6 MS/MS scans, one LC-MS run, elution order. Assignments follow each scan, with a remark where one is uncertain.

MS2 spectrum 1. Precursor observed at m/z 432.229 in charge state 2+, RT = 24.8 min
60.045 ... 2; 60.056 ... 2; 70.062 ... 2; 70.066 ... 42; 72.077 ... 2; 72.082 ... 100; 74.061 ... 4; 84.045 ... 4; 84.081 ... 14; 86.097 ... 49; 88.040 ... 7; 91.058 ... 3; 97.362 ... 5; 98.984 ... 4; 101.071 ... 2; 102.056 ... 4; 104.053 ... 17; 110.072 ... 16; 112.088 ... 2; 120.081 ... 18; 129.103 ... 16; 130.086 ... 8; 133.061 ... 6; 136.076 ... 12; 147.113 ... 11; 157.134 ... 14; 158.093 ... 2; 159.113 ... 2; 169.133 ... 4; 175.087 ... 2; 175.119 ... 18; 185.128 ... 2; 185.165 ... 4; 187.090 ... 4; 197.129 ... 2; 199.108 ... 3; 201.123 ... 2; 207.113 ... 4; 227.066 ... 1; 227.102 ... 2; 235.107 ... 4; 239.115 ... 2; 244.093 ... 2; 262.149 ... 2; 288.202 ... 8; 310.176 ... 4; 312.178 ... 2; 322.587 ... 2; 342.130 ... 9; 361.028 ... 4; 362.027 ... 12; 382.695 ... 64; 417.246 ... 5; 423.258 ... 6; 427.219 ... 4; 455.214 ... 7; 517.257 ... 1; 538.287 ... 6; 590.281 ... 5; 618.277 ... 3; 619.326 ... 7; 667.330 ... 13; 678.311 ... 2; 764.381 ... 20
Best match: VPEDLYK 99%
Theoretical neutral mass: 862.4436 Da
Ion assignments:
Imm-P 70.066
Imm-V 72.082
Imm-E-H2O 84.045
Imm-K-NH3 84.081
Imm-L/I 86.097
Imm-D 88.040
Imm-E 102.056
y1-H2O 129.103
y1-NH3 130.086
Imm-Y 136.076
y1 147.113
a2 169.133
b2 197.129
int PE-CO 199.108
int PE 227.102
y2 310.176
int PED 342.130
y6^2 382.695
y3 423.258
int PEDL 455.214
y4 538.287
int PEDLY 618.277
y5 667.330
y6 764.381

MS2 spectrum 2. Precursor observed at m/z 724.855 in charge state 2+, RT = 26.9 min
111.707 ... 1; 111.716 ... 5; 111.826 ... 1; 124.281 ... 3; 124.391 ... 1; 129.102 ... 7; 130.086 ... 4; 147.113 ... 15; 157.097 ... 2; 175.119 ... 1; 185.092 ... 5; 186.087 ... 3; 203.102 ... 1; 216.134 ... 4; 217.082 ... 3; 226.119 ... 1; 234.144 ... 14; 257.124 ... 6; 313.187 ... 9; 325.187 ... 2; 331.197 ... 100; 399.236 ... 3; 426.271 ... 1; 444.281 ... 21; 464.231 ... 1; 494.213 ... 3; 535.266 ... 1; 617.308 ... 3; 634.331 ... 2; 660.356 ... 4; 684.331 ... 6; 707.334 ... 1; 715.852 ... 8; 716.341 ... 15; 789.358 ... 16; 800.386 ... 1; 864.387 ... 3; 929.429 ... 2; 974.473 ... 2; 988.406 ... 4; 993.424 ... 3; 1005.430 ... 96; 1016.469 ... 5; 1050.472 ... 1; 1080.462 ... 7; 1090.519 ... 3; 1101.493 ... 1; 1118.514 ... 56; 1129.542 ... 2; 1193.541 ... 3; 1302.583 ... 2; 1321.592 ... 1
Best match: RLESMGDTDIPSK 99%
Theoretical neutral mass: 1447.6977 Da
Ion assignments:
y1-H2O 129.102
y1-NH3 130.086
y1 147.113
int PS-CO 157.097
int PS 185.092
y2-H2O 216.134
int ES 217.082
y2 234.144
y3-H2O 313.187
y3 331.197
b3 399.236
y4-H2O 426.271
y4 444.281
b9-H2O^2 494.213
b5 617.308
y6 660.356
precursor-H2O^2 715.852
precursor-NH3^2 716.341
b7 789.358
b9-NH3 988.406
b9 1005.430
y10 1050.472
a10 1090.519
b10-NH3 1101.493
b10 1118.514
Looks chimeric with: QGALSEDDVAAAM[Oxidation]R, charge 2, m/z 725.33; its peaks: y1 175.119, b2 186.087, b3 257.124, y4 464.231, y5 535.266, y6 634.331, y8 864.387, y9 993.424, y10 1080.462, y11 1193.541

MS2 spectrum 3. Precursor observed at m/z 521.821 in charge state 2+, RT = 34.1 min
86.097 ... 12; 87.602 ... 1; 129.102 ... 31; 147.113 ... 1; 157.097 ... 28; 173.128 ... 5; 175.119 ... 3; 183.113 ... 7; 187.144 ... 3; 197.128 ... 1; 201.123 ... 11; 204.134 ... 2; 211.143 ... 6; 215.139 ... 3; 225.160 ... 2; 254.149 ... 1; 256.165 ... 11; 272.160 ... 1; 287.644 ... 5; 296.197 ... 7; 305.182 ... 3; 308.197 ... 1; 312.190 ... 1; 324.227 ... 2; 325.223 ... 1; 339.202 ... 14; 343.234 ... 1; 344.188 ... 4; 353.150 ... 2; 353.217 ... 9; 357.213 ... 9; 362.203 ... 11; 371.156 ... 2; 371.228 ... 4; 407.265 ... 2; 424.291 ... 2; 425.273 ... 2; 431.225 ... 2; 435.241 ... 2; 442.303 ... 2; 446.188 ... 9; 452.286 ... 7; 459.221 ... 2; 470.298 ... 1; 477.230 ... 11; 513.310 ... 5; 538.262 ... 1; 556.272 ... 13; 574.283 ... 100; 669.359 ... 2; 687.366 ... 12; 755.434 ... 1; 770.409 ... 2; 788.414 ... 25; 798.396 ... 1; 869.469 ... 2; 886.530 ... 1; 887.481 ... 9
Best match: RVVELSAIR 65%
Ion assignments:
Imm-L/I 86.097
y1 175.119
precursor-NH3^2 513.310
b7 755.434
y8 886.530

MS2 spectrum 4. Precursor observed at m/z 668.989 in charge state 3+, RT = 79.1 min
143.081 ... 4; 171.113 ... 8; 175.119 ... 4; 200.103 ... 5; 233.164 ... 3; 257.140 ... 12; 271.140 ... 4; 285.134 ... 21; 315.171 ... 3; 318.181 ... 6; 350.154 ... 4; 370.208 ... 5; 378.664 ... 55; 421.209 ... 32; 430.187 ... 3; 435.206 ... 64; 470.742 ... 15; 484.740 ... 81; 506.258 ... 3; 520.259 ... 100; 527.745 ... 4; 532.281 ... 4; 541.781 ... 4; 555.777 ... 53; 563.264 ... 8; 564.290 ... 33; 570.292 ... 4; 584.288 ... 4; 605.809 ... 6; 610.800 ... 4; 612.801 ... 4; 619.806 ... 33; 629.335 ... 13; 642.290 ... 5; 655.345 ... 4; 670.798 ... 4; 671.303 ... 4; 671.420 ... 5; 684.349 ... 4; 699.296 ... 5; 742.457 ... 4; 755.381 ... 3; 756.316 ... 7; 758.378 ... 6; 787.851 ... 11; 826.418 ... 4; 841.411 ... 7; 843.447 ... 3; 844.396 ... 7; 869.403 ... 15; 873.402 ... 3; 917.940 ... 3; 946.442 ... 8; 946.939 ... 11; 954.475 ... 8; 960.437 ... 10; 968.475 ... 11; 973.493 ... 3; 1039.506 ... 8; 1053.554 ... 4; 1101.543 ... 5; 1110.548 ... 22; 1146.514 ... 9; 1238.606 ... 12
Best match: IGFLSFGHWSDEPASQAR 90%
Theoretical neutral mass: 2003.9490 Da
Ion assignments:
b2 171.113
y1 175.119
y6^2 315.171
b3 318.181
y5 532.281
y15^3 563.264
y6 629.335
y11^2 642.290
y12^2 670.798
y12^2 13C 671.303
y7 758.378
y14^2 787.851
y15^2 844.396
y8 873.402
y17^2 946.442
y17^2 13C 946.939
y9 960.437
y10 1146.514

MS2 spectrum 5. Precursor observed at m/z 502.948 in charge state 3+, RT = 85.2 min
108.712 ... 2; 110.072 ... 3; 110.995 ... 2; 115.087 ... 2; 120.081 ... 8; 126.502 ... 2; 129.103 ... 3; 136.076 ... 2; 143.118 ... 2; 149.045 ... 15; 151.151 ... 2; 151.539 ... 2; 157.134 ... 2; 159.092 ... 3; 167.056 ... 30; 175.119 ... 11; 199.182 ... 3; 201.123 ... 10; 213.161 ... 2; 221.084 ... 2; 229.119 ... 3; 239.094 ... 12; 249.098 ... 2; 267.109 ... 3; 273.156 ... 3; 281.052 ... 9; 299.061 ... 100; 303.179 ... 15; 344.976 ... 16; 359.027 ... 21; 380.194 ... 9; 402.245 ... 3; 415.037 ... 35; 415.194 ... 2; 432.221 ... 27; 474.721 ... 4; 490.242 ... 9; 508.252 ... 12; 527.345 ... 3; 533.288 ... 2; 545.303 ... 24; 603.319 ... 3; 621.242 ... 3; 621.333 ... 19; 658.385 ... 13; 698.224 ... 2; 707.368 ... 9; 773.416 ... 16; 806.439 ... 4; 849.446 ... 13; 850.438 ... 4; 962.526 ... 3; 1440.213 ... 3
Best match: EHLQILDLIEQR 99%
Theoretical neutral mass: 1505.8202 Da
Ion assignments:
Imm-H 110.072
y1 175.119
b2-H2O 249.098
b2 267.109
y4^2 273.156
y2 303.179
b3 380.194
y3-NH3 415.194
y3 432.221
b4-H2O 490.242
b4 508.252
y4 545.303
b5-H2O 603.319
b5 621.333
y5 658.385
y6 773.416
b7 849.446
b8 962.526

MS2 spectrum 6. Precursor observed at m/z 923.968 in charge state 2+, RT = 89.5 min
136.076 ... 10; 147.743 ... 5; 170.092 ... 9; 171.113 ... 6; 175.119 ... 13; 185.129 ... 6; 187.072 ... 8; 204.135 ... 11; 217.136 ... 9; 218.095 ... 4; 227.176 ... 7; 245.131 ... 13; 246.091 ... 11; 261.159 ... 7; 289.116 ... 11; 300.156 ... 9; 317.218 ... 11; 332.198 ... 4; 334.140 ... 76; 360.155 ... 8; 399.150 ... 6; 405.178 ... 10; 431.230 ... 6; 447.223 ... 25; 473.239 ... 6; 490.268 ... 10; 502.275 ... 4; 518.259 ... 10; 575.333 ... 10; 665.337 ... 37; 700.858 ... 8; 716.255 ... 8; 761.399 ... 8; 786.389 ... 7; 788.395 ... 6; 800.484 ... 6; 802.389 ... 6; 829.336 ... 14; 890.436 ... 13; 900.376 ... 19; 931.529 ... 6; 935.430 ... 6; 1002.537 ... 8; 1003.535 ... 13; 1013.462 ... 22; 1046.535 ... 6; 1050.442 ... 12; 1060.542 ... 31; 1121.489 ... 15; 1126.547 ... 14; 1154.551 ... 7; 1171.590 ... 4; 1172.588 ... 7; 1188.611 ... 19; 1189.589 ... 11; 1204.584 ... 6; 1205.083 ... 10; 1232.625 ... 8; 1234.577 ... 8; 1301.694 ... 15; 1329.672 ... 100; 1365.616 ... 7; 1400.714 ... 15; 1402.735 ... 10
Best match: DAFLAPGEDMGEIAIIGK 99%
Theoretical neutral mass: 1845.9183 Da
Ion assignments:
int IG 171.113
int LA 185.129
b2 187.072
y2 204.135
int II 227.176
int FL 261.159
int GEI 300.156
y3 317.218
int AFL 332.198
b3 334.140
int PGED 399.150
b4 447.223
a5 490.268
b5 518.259
y13^2 665.337
y14^2 700.858
y8 800.484
y9 931.529
y12 1232.625
y13 1329.672
y14 1400.714

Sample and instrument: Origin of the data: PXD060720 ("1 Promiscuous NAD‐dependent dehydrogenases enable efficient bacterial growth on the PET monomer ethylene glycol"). The sample originates from Paracoccus denitrificans SD1. Recorded for this sample: material: cells. The protein sample was treated with trypsin for digestion. The instrument was Orbitrap Exploris 480, and the fragmentation method was HCD.